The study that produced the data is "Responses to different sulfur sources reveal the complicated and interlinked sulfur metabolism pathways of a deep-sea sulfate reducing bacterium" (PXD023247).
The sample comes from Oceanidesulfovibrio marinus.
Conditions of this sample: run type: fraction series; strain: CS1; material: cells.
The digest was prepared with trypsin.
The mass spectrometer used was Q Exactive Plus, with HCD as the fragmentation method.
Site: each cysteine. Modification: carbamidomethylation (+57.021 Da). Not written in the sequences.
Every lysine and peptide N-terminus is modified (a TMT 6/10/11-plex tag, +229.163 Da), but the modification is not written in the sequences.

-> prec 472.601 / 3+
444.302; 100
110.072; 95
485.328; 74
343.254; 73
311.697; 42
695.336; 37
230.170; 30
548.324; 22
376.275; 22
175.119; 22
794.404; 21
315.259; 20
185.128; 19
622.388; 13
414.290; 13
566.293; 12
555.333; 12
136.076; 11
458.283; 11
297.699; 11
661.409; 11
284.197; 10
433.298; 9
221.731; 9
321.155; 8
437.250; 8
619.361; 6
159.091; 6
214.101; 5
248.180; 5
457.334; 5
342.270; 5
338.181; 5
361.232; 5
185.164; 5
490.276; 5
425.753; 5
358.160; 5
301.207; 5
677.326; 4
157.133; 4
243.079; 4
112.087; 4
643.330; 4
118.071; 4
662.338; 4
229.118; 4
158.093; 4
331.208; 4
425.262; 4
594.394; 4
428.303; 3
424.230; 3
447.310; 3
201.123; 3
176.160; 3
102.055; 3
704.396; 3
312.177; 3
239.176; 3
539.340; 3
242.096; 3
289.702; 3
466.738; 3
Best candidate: ALAHVEEVYR
Probability correct: 0.99
Mods: only the fixed ones; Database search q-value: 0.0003; Neutral mass: 1414.781 Da
Fragment assignments:
ion	m/z
immonium E	102.055
immonium H	110.072
immonium R-17	112.087
immonium Y	136.076
int(LA-28)	157.133
y1-17	158.093
y1	175.119
int(LA)	185.128
int(VE-28)	201.123
int(VE)	229.118
whole tag	230.170
b1	301.207
b4^2+	311.697
y2-17	321.155
y2	338.181
int(VEE)	358.160
b5^2+	361.232
b2	414.290
b6^2+	425.753
y3	437.250
a3	457.334
b3	485.328
b7^2+	490.276
y4	566.293
a4	594.394
b4	622.388
y5-18	677.326
y5	695.336
y6	794.404